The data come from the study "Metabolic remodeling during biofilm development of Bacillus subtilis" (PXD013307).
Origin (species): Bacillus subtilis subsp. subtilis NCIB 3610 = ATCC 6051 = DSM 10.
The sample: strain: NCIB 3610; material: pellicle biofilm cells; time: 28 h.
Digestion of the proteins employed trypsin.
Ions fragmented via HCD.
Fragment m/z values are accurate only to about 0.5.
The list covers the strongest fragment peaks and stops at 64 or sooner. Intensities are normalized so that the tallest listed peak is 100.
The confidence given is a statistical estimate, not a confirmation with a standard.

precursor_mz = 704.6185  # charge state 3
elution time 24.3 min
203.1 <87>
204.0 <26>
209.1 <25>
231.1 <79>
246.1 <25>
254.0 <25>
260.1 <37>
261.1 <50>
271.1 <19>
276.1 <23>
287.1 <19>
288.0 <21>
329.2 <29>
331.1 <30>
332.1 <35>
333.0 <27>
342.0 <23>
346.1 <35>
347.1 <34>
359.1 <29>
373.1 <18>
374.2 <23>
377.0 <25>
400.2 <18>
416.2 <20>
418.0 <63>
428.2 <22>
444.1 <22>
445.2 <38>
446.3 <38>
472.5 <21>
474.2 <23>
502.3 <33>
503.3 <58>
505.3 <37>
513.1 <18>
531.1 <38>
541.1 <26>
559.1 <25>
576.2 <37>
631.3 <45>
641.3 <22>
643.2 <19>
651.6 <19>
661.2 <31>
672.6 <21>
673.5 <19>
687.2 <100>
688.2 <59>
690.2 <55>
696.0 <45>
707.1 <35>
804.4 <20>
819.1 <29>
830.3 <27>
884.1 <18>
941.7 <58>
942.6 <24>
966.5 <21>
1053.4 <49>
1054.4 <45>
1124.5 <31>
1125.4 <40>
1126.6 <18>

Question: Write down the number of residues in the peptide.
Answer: Its length is 18 residues.

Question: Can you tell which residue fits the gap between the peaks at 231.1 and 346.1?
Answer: The interval measures 115.0 and matches aspartate (D), residue mass 115.0.

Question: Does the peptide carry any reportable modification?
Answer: Yes. The peptide carries the following: carbamidomethylation on C4.

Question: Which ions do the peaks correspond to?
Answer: 246.1: y2; 377.0: y3; 505.3: y4; 576.2: y5; 690.2: y6; 819.1: y7; 966.5: y8; 1053.4: y9; 1124.5: y10; 631.3: y11^2; 696.0: y12^2; 884.1: y15^2; 941.7: y16^2; 231.1: b2; 346.1: b3; 359.1: y3-H2O; 559.1: y5-NH3; 203.1: a2

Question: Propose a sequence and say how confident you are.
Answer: TEDC[+57.0215]SEEHASFENAQMAR, 99%